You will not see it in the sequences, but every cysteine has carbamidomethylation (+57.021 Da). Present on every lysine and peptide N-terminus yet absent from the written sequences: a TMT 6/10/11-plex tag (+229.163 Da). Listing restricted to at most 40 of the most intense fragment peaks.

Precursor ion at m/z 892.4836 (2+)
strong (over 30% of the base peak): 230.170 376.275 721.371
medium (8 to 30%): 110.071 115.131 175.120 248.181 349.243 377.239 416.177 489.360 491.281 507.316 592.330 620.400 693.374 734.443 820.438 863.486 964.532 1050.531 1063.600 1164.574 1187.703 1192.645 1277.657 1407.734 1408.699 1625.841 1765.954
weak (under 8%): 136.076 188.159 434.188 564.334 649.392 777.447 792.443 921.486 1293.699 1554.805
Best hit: FNTEVTENLMK
Match confidence: 0.99
Modified residues: only the fixed ones
Monoisotopic mass: 1782.9592 Da
Bonds covered: 10 of 10
Protein: Large ribosomal subunit protein uL5 (rplE, Q99S33)
Residues: 8-18
Measured neutral mass: 1782.953 Da
Order not fixed by the main ion series: none
Peak assignments: 230.170 (cleaved tag), 376.275 (y1), 721.371 (b4), 964.532 (y6), 507.316 (y2), 1164.574 (b8), 377.239 (b1), 734.443 (y4), 820.438 (b5), 1277.657 (b9), 1063.600 (y7), 491.281 (b2), 1407.734 (y10), 1050.531 (b7), 349.243 (a1), 620.400 (y3), 863.486 (y5), 592.330 (b3), 1408.699 (b10), 1192.645 (y8), 693.374 (a4), 921.486 (b6), 1293.699 (y9), 564.334 (a3), 792.443 (a5)

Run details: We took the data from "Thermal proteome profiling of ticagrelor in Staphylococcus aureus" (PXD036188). Material from Staphylococcus aureus was analysed. Conditions of this sample: tmt mix: ticagrelor doses and temperatures (2D thermal proteome profiling). The digestion used trypsin. Instrument | Q Exactive.